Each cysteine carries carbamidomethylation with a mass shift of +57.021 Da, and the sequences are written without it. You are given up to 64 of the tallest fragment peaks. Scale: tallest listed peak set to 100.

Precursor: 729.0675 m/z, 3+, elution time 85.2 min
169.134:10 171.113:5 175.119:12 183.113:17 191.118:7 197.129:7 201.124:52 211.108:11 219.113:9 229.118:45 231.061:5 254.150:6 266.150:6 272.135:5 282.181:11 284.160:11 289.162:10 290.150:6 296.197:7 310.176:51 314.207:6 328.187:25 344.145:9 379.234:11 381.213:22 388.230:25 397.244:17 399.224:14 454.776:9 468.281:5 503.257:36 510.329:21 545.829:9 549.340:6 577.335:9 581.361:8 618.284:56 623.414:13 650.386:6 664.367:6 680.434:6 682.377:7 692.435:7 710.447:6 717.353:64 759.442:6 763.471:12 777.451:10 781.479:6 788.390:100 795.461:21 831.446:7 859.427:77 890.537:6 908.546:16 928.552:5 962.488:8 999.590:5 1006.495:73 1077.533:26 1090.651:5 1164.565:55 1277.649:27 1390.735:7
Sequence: EVVAPVSLIISAFAAVDDVNR (confidence 99%)
Modifications: none; Calculated monoisotopic mass: 2184.1790 Da; Precursor mass error: +0.7 ppm; Intensity explained: 86%; Neutral mass: 2184.181 Da
Matched peaks: 788.390 = y_7, 859.427 = y_8, 1006.495 = y_9, 717.353 = y_6, 618.284 = y_5, 1164.565 = y_11, 201.124 = a_2, 310.176 = b_3-H2O, 229.118 = b_2, 503.257 = y_4, 1277.649 = y_12, 1077.533 = y_10, 388.230 = y_3, 328.187 = b_3, 381.213 = b_4-H2O, 795.461 = b_8, 510.329 = int PVSLI, 397.244 = int PVSL, 908.546 = b_9, 399.224 = b_4, 623.414 = int PVSLII, 175.119 = y_1, 284.160 = int PVS, 211.108 = b_2-H2O, 777.451 = b_8-H2O, 169.134 = int PV-CO, 289.162 = y_2, 219.113 = int AF, 577.335 = b_6-H2O, 197.129 = int PV, 1390.735 = y_13, 682.377 = b_7, 296.197 = int SLI-H2O, 191.118 = int AF-CO, 266.150 = int PVS-H2O, 664.367 = b_7-H2O, 314.207 = int SLI, 890.537 = b_9-H2O, 290.150 = int AFA, 231.061 = int DD, 272.135 = y_2-NH3, 171.113 = int VA, 1090.651 = b_11-H2O

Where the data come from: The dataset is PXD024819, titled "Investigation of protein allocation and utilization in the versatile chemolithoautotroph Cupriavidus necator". Taxonomy: Cupriavidus necator H16. Experimental condition: strain: H16 (DSM 428); genome: GCA_000009285.2; material: whole cells; setting: chemostat steady state; medium: minimal medium, ammonium limitation (fructose carbon source); dilution rate: 0.25 per hour. The proteins were cleaved with trypsin. Run on Q Exactive HF, fragmented with HCD.